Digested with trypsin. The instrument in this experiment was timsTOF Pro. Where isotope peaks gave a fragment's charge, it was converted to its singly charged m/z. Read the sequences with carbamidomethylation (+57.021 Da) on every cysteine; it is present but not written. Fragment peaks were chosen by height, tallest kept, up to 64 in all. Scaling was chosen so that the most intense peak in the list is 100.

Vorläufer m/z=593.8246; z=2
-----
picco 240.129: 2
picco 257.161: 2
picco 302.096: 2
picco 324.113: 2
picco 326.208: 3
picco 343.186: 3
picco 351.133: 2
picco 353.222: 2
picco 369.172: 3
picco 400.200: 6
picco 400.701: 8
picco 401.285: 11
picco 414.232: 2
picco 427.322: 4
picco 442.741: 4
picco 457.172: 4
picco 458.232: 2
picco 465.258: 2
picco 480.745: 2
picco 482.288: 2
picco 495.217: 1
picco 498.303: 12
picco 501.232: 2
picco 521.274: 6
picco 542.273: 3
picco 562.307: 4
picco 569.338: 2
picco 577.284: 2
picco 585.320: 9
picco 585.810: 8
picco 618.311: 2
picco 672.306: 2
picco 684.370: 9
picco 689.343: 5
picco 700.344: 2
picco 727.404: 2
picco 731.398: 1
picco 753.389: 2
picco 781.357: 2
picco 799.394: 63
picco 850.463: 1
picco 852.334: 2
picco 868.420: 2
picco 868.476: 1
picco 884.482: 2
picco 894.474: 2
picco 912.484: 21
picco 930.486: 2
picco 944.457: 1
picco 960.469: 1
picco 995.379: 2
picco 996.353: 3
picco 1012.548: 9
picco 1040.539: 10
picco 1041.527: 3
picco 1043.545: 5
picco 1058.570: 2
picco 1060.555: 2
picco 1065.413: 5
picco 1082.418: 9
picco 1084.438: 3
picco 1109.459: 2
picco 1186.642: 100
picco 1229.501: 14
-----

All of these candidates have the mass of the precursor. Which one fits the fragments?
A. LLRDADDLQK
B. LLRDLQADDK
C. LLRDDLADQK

(A)
Number of matched b and y ions: 11 for A, 5 for B and 6 for C.

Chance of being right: 99%
Assignments:
  257.161 y2-18
  302.096 internal DAD
  400.200 b7^2
  480.745 y8^2
  498.303 b4
  569.338 b5
  585.320 precursor-17^2
  618.311 y5
  684.370 b6
  689.343 y6
  799.394 b7
  884.482 a8
  894.474 b8-18
  912.484 b8
  960.469 y8
  1012.548 a9
  1040.539 b9
  1186.642 precursor